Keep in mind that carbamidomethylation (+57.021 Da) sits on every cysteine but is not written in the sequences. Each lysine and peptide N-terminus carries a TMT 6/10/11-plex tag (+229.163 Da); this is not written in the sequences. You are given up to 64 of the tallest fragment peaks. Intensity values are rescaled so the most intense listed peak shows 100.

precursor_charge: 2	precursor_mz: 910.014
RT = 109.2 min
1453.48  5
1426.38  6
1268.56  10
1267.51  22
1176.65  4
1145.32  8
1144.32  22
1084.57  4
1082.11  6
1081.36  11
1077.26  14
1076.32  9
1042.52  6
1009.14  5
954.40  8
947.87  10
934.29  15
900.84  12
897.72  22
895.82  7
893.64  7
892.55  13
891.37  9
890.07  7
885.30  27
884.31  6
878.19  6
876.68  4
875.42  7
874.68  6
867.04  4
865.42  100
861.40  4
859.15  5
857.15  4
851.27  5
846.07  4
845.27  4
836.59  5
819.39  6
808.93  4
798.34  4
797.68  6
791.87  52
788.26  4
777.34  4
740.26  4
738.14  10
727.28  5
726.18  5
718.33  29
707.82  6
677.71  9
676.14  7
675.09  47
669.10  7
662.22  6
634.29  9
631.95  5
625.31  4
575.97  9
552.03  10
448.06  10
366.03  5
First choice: AQFVPLPVSVSVEFA (confidence 70%)
Neutral mass: 1818.013 Da
Peak identities: 366.03 is y(3); 552.03 is y(5); 575.97 is b(3); 675.09 is b(4); 676.14 is b(4) isotope; 738.14 is y(7); 885.30 is b(6); 900.84 is parent-H2O 2+; 934.29 is y(9); 954.40 is a(7); 1081.36 is b(8); 1144.32 is y(11); 1145.32 is y(11) isotope; 1267.51 is b(10); 1268.56 is b(10) isotope

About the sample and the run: organism=Mus musculus. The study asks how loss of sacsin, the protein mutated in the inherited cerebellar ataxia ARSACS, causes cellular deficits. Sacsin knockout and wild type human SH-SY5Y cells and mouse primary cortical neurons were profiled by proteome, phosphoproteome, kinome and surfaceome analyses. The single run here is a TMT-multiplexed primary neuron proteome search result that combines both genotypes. Cleavage enzyme: trypsin. Note that fragmentation was by CID. The fragment scans are low resolution (about ±0.5 m/z).